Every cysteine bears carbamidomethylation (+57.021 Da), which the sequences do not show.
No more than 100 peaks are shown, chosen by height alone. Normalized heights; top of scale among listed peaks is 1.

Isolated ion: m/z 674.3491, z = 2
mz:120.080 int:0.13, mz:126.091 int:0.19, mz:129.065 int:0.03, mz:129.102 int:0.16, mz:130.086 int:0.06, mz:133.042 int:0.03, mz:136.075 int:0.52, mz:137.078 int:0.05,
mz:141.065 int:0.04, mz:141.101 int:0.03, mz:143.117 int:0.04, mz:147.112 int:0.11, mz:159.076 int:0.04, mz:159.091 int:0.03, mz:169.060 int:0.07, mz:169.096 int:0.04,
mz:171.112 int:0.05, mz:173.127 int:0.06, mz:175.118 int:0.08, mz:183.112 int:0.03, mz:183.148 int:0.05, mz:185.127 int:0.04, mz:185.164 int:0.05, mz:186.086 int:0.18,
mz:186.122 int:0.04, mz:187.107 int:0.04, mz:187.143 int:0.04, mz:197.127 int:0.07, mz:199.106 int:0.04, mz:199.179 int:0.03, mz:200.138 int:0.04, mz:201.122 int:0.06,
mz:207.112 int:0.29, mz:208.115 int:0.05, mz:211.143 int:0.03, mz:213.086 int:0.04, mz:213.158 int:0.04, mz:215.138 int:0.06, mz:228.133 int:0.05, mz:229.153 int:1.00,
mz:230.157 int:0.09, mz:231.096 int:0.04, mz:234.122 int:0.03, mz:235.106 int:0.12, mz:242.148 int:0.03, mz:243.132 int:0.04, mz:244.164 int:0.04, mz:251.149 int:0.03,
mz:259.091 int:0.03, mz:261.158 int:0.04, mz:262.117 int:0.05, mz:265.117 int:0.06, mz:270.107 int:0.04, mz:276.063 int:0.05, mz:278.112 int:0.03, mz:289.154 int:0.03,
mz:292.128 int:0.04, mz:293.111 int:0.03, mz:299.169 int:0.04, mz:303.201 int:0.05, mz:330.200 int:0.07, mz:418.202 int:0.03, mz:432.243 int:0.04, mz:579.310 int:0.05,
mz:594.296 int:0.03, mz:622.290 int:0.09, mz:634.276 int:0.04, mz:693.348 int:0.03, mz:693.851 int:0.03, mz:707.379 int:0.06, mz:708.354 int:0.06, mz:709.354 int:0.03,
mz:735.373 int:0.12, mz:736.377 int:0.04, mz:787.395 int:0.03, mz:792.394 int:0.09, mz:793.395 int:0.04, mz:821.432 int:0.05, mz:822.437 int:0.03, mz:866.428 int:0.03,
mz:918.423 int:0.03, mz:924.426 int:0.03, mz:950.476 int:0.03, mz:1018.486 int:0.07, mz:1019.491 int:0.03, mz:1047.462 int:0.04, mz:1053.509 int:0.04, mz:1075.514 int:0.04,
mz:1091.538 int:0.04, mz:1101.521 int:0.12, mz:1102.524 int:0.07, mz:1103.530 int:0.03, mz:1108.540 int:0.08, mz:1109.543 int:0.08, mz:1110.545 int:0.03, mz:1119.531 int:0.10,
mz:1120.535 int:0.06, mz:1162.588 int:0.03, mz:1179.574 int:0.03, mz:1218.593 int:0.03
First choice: GQLEGHLGPETPL (99%)
Formula: C59H94N16O20; Monoisotopic mass: 1346.6830 Da; Cleavages seen: 7 of 12; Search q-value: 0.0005; Termini: one end was not made by the enzyme; Residues the ladder does not order: G1-Q2, E4-H6, P9-E10, P12-L13
Peak identities:
y2 229.153
b2 186.086
b7 735.373
b11-H2O 1101.521
b11 1119.531
b8 792.394
y2 13C 230.157
b6 622.290
b10 1018.486
y3 330.200
b11-H2O 13C 1102.524
b2-NH3 169.060
b11 13C 1120.535
a7 707.379
b3 299.169
b8 13C 793.395
b7 13C 736.377
a11 1091.538
b10 13C 1019.491
a6 594.296
y2-H2O 211.143
b11-H2O 13C2 1103.530

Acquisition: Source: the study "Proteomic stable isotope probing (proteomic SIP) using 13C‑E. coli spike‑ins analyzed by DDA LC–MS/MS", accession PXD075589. Experimental condition: organism: mouse gut microbiome with Escherichia coli spike-in; material: feces peptides spiked with E. coli peptides; treatment: 13C-labeled E. coli peptide spike-in; dose: 50 atom% 13C. The digest was prepared with trypsin. MS instrument: Orbitrap Fusion | fragmentation: HCD.